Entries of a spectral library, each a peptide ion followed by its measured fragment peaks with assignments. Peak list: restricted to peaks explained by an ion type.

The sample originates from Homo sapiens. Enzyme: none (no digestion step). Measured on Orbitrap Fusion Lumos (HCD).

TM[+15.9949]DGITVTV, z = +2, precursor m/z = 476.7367
-----
118.0864 ... 316 y1
201.1234 ... 235 y2-H2O
219.1339 ... 999 y2
231.0800 ... 42 b2-H2O
249.0903 ... 168 b2
263.0696 ... 55 M[+15.9949]D internal
284.1605 ... 42 TVT-H2O internal
302.1710 ... 54 TVT internal
320.0910 ... 59 M[+15.9949]DG internal
346.1066 ... 97 b3-H2O
364.1172 ... 130 b3
403.1283 ... 73 b4-H2O
421.1386 ... 191 b4
433.1751 ... 61 M[+15.9949]DGI internal
506.2279 ... 228 a5
516.2127 ... 130 b5-H2O
534.2229 ... 173 b5
607.2748 ... 55 a6
617.2601 ... 374 b6-H2O
635.2712 ... 194 b6
670.3360 ... 50 b7-CH4SO
716.3286 ... 124 b7-H2O
734.3385 ... 64 b7
-----
Probability correct: 99%

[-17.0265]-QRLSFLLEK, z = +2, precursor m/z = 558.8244
-----
120.0808 ... 528 imm(F)
129.1022 ... 359 y1-H2O
130.0862 ... 213 y1-NH3
147.1128 ... 501 y1
258.1446 ... 434 y2-H2O
268.1396 ... 75 b2
276.1553 ... 334 y2
364.7073 ... 44 b6²⁺
389.2378 ... 122 y3
549.8208 ... 139 precursor-H2O²⁺
615.3246 ... 364 b5
700.4139 ... 175 a6
711.3795 ... 52 b6-NH3
728.4089 ... 916 b6
736.4231 ... 69 y6
813.4974 ... 352 a7
841.4927 ... 999 b7
849.5090 ... 75 y7
942.5400 ... 218 a8
970.5355 ... 894 b8
-----
Probability correct: 99%